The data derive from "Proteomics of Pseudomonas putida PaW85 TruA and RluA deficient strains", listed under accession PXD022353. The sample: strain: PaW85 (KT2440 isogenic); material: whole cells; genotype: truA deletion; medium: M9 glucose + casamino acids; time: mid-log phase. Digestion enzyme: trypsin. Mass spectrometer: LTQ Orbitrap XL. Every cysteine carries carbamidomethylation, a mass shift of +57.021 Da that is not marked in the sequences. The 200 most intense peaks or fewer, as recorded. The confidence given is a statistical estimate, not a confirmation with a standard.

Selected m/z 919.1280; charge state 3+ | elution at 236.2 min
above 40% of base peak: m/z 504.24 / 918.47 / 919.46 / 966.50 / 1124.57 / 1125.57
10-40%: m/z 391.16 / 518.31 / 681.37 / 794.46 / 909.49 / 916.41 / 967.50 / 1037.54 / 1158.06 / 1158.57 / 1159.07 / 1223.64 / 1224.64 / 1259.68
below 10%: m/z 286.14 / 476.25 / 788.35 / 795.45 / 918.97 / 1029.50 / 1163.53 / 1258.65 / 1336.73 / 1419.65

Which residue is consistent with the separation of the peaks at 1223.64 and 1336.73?
A difference of 113.09 is observed; it matches leucine or isoleucine (L/I), residue mass 113.08.

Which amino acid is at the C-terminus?
Arginine (R)

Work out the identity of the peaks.
286.14 [b3] | 391.16 [int(GDAF)] | 476.25 [a5] | 504.24 [b5] | 518.31 [y4] | 681.37 [y5] | 794.46 [y6] | 909.49 [y7] | 966.50 [y8] | 967.50 [y8 isotope] | 1037.54 [y9] | 1124.57 [y10] | 1125.57 [y10 isotope] | 1163.53 [b11] | 1223.64 [y11] | 1224.64 [y11 isotope] | 1336.73 [y12] | 1419.65 [b13]

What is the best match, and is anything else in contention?
1. IGDAFPDTFAQQQLVSAGDIYPVFR (99%)

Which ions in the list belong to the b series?
b3, b5, b11 and b13.

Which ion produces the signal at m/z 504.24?
m/z 504.24: b5, the first 5 residues (IGDAF), charge 1+.